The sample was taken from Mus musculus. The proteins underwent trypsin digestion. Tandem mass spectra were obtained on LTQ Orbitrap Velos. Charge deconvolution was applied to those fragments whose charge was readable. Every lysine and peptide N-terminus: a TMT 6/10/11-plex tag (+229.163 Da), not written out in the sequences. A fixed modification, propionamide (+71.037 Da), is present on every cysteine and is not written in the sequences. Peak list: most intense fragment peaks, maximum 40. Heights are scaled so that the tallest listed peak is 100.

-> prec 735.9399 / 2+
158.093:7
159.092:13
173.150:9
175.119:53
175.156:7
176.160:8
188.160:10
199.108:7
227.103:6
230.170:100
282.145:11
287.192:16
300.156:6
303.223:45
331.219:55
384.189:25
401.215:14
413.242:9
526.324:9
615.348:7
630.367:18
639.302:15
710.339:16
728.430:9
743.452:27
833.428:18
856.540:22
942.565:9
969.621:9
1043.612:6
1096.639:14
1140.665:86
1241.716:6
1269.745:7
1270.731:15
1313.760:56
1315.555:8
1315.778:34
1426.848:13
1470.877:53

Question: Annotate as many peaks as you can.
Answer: 175.119 y1, 401.215 y3, 615.348 y5, 728.430 y6, 942.565 y8, 1043.612 y9, 1140.665 y10, 331.219 b1, 630.367 b4, 743.452 b5, 856.540 b6, 969.621 b7, 158.093 y1-NH3, 384.189 y3-NH3, 303.223 a1, 1470.877 parent, 199.108 PT internal, 227.103 PE internal, 282.145 PTT-H2O internal, 300.156 PTT internal, 413.242 PTTI internal, 526.324 PTTIL internal, 230.170 cleaved tag

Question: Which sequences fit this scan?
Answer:
1. TPTTILLTPER [0.99]

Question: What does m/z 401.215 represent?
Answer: m/z 401.215 is assigned as y3, that is, the last 3 residues (PER), charge 1+.

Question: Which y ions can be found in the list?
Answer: y1, y3, y5, y6, y8, y9 and y10.

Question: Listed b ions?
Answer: b1, b4, b5, b6 and b7.

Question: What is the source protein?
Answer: Heat shock 70 kDa protein 12A (Hspa12a, Q8K0U4), residues 99 to 109.